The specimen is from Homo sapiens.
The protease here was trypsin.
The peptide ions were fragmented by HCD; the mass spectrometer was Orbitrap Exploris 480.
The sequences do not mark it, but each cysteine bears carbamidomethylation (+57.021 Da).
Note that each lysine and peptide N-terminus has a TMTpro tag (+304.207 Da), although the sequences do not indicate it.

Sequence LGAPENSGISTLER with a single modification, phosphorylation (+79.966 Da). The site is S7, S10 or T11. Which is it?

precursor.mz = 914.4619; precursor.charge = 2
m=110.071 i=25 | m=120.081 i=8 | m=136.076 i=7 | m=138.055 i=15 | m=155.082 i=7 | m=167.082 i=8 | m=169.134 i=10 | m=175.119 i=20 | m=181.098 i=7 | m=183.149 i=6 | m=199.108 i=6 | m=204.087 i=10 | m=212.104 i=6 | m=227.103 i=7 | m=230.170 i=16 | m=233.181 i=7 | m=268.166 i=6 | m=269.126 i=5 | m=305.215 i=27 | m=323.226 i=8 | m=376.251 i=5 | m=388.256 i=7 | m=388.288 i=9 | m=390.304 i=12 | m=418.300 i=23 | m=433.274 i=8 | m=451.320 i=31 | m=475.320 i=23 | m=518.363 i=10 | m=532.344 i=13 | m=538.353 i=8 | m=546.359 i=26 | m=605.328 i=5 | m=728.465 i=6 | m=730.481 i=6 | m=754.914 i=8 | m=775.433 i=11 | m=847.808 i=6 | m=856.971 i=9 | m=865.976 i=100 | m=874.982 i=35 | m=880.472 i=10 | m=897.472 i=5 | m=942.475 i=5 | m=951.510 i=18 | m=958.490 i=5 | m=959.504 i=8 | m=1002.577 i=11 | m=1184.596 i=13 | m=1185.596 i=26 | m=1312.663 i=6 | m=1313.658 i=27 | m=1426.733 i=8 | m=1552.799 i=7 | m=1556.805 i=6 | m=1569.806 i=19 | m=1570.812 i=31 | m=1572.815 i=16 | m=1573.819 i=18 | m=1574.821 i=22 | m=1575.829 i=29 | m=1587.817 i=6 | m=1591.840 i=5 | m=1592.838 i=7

A modification at S7 accounts for y(5) at 605.328 and y(7) at 775.433, whereas one at S10 does not. A modification at S7 accounts for y(5) at 605.328 and y(7) at 775.433, whereas one at T11 does not. The peptide is LGAPENS[Phospho]GISTLER, with the modification on S7.

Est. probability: 0.99
Labelled peaks: 175.119 y(1), 605.328 y(5), 775.433 y(7), 418.300 b(1), 475.320 b(2), 546.359 b(3), 958.490 y(9)-H3PO4, 1184.596 y(11)-H3PO4, 1312.663 y(13)-H3PO4, 390.304 a(1), 518.363 a(3), 305.215 whole tag